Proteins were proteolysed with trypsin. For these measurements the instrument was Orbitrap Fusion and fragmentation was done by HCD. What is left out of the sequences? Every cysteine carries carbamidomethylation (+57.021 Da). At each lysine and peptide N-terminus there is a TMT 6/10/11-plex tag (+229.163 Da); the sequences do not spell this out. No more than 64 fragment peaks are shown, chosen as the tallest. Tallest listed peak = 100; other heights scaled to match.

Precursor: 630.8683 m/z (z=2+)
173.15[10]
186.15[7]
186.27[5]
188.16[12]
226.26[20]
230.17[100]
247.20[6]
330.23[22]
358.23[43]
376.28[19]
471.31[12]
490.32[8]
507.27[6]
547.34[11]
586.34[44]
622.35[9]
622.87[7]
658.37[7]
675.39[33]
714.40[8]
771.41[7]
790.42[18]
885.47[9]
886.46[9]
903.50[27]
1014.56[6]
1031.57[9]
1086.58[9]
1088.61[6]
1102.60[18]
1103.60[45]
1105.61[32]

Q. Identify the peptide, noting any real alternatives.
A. QLDQGNK (high)

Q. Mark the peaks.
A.
m/z 230.17: whole tag
m/z 330.23: a1
m/z 358.23: b1
m/z 376.28: y1
m/z 471.31: b2
m/z 490.32: y2
m/z 547.34: y3
m/z 586.34: b3
m/z 622.35: parent-NH3++
m/z 658.37: y4-NH3
m/z 675.39: y4
m/z 714.40: b4
m/z 771.41: b5
m/z 790.42: y5
m/z 885.47: b6
m/z 903.50: y6